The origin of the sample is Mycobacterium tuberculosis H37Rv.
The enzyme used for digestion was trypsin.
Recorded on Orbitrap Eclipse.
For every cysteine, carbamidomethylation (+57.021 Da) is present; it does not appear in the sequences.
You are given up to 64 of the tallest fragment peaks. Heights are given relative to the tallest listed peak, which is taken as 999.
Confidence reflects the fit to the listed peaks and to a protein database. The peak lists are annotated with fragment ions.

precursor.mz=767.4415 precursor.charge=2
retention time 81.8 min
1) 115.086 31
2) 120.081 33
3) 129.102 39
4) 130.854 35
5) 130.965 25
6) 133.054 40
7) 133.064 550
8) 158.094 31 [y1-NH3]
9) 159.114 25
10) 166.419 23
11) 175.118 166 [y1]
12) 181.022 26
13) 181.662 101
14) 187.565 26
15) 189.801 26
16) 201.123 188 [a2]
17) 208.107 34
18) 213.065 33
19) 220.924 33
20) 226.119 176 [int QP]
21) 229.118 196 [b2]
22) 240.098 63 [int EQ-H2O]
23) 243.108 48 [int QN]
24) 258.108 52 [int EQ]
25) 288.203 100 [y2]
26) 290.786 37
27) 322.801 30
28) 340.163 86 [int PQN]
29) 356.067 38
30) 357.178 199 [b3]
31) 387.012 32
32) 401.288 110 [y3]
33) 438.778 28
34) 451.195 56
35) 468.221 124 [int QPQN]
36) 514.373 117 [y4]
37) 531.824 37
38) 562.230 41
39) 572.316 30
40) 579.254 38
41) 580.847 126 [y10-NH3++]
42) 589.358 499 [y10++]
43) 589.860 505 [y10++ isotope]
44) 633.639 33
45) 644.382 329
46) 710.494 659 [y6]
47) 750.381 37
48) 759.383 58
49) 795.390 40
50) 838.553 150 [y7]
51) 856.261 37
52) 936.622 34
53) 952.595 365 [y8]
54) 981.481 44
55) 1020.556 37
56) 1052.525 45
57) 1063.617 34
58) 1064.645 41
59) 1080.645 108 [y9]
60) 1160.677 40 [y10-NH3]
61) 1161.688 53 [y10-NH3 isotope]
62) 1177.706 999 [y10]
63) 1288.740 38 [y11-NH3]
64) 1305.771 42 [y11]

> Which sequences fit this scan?
VEQPQNQPVLLLR
Confidence: 99%
Other candidates: n/a

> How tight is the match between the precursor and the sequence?
A theoretical m/z of 767.4410 puts the error at +0.6 ppm.

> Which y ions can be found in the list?
y1, y2, y3, y4, y6, y7, y8, y9, y10 and y11.

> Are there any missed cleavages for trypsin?
There are none.